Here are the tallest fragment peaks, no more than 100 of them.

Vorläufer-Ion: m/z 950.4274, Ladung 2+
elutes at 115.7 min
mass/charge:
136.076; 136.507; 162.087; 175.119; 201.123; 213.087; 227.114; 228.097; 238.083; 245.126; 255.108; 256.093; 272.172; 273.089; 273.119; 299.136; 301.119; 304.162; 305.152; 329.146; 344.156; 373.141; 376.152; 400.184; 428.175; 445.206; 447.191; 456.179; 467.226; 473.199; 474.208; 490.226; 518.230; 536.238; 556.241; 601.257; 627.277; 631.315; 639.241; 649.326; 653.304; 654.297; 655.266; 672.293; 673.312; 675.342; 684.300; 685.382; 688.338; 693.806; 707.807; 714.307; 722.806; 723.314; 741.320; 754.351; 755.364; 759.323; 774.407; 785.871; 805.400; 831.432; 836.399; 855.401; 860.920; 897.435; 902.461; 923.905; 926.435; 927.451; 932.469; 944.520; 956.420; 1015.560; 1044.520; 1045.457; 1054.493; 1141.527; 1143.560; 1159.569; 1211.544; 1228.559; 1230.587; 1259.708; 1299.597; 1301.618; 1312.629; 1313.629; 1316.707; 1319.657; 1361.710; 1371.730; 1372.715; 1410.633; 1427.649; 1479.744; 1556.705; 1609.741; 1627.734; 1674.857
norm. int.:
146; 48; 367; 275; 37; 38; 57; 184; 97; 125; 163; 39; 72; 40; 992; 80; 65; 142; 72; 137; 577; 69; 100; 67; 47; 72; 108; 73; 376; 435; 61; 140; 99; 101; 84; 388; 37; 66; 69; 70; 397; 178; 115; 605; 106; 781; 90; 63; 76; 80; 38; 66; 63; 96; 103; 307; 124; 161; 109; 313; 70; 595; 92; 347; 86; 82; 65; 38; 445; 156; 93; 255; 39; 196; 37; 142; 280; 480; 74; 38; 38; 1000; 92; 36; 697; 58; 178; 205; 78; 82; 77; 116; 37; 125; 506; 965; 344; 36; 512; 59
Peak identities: 175.119 (y1 +R), 304.162 (y2 +E), 467.226 (y3 +Y), 653.304 (y4 +W), 754.351 (y5 +T), 855.401 (y6 +T), 926.435 (y7 +A), 1054.493 (y8 +Q), 1141.527 (y9 +S), 1228.559 (y10 +S), 1299.597 (y11 +A), 1427.649 (y12 +Q), 1556.705 (y13 +E), 1627.734 (y14 +A), 273.119 (b2 +(cam)-SQ), 344.156 (b3 +A), 473.199 (b4 +E), 601.257 (b5 +Q), 672.293 (b6 +A), 759.323 (b7 +S), 1045.457 (b10 +SQA), 1410.633 (y12-NH3), 255.108 (b2-H2O), 256.093 (b2-NH3), 655.266 (b6-NH3), 741.320 (b7-H2O), 245.126 (a2), 445.206 (a4), 329.146 (int. QAE), 400.184 (int. AEQA), 136.076 (imm(Y))
Interpretation: (cam)-SQAEQASSQATTWYER, 75%; or none of these, 25%

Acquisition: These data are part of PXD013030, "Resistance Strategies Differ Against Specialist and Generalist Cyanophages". The sample: organism: Synechococcus; treatment: cyanophage infection. The peptides come from proteins digested with trypsin. Acquired on Q Exactive with HCD.